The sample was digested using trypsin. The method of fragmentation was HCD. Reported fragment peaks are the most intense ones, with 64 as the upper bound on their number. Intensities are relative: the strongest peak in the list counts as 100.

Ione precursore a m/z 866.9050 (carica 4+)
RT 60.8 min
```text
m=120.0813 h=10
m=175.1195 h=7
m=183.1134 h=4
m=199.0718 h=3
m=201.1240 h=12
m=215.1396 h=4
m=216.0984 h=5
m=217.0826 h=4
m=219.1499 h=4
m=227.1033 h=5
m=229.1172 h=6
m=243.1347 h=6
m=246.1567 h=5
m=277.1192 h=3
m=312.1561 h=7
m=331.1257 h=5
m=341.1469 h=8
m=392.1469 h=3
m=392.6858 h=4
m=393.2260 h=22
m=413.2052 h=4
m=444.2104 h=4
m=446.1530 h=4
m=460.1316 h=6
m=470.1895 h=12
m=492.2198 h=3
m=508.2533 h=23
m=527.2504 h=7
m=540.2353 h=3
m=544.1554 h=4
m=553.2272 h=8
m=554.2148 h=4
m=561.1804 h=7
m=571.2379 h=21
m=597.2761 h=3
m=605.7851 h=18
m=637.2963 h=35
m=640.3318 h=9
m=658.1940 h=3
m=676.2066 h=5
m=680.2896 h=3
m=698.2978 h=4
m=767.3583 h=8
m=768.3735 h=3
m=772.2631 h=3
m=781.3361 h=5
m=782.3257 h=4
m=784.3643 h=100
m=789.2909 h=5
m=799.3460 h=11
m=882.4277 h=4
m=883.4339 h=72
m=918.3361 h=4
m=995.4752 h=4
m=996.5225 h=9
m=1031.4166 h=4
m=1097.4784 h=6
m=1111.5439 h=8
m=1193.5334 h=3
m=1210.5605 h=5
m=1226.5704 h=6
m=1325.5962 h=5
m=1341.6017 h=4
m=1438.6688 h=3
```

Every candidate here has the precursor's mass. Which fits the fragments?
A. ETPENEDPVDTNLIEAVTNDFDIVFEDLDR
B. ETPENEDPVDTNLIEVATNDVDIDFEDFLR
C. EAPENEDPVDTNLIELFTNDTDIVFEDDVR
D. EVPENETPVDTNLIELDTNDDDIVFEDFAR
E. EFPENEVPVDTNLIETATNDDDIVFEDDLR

D (EVPENETPVDTNLIELDTNDDDIVFEDFAR). b and y ions with a match: 2 for A, 2 for B, 1 for C, 18 for D and 2 for E.

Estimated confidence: very high, 99%
Peak labels: 175.12 (y1); 246.16 (y2); 393.23 (y3); 508.25 (y4); 637.30 (y5); 784.36 (y6); 392.69 (y6^2); 883.43 (y7); 996.52 (y8); 1111.54 (y9); 1226.57 (y10); 1341.60 (y11); 229.12 (b2); 698.30 (b6); 799.35 (b7); 995.48 (b9); 1325.60 (b12); 1438.67 (b13); 680.29 (b6-H2O); 781.34 (b7-H2O); 782.33 (b7-NH3); 1193.53 (b11-H2O); 201.12 (a2); 199.07 (internal-DT-H2O); 215.14 (internal-IE-CO); 216.10 (internal-TN); 217.08 (internal-DT); 227.10 (internal-PE); 243.13 (internal-IE); 277.12 (internal-FE); 312.16 (internal-PVD); 331.13 (internal-DTN); 341.15 (internal-PEN); 392.15 (internal-FED); 413.21 (internal-TPVD); 444.21 (internal-DTNL); 446.15 (internal-DTND); 460.13 (internal-NDDD); 470.19 (internal-PENE); 527.25 (internal-PVDTN); 571.24 (internal-PENET); 640.33 (internal-PVDTNL); 120.08 (imm(F))